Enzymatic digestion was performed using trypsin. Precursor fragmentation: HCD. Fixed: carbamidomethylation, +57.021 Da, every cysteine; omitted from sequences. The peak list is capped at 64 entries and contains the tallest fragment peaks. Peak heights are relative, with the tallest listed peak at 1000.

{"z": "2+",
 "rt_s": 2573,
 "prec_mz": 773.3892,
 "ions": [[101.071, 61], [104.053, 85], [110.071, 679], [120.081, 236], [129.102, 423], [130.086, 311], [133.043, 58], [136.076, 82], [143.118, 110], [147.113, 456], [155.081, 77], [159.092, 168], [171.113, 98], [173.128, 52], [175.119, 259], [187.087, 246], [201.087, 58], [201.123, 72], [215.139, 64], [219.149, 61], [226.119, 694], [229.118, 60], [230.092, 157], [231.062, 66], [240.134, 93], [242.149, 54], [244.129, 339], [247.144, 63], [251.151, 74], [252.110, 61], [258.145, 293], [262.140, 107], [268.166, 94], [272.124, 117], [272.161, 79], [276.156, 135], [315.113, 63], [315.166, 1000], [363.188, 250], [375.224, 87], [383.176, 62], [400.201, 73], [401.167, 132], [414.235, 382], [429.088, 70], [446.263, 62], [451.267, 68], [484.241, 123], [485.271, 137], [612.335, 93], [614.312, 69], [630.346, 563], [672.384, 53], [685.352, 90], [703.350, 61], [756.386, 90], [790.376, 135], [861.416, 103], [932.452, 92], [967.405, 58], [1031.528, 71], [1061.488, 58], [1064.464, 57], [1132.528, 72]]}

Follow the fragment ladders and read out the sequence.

Precursor m/z 773.3892, charge 2+, neutral mass 1544.764 Da.

The y series goes from the C-terminus, and its starting value is water plus a proton (19.018):
y1 147.113: +128.095 = K
y2 262.140: +115.027 = D
y3 363.188: +101.048 = T
y? 630.346: +267.158 = an unread stretch
y? 790.376: +160.030 = C(+57.02)
y? 861.416: +71.040 = A
y? 932.452: +71.036 = A
y? 1061.488: +129.036 = E
y? 1132.528: +71.040 = A
Difference between MH+ and the last y ion: 413.24 = an unread stretch

From the N-terminus, the b series, with one proton (1.007) as its origin:
b2 244.129: +243.122 = possibly D + K, or R + S
b3 315.166: +71.037 = A
b4 414.235: +99.069 = V
b5 485.271: +71.036 = A
b6 614.312: +129.041 = E
b7 685.352: +71.040 = A
b8 756.386: +71.034 = A

That gives [243.122 Da]AVAEAAC[267.158 Da]TDK; these steps do not settle the rest.

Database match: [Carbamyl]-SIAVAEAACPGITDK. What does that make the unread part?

243.122 Da is [Carbamyl]-SI, whose residues add up to 243.122.
267.158 Da is PGI, whose residues add up to 267.158.
Whole peptide: calculated 1544.750 Da, measured 1544.764.

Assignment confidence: firm
Peak annotations:
y1: 147.113
y2: 262.140
y3: 363.188
y6: 630.346
y7: 790.376
y8: 861.416
y9: 932.452
y10: 1061.488
y11: 1132.528
b2: 244.129
b3: 315.166
b4: 414.235
b5: 485.271
b6: 614.312
b7: 685.352
b8: 756.386
y1-18: 129.102
y1-17: 130.086
y6-18: 612.335
b2-18: 226.119
internal-AV-28: 143.118
internal-PG: 155.081
internal-AV: 171.113
internal-AE: 201.087
internal-IT: 215.139
internal-AVA: 242.149
internal-PGI: 268.166
internal-AEA: 272.124
internal-GIT: 272.161
internal-CPG: 315.113
internal-PGITD: 484.241
Imm-C(cam): 133.043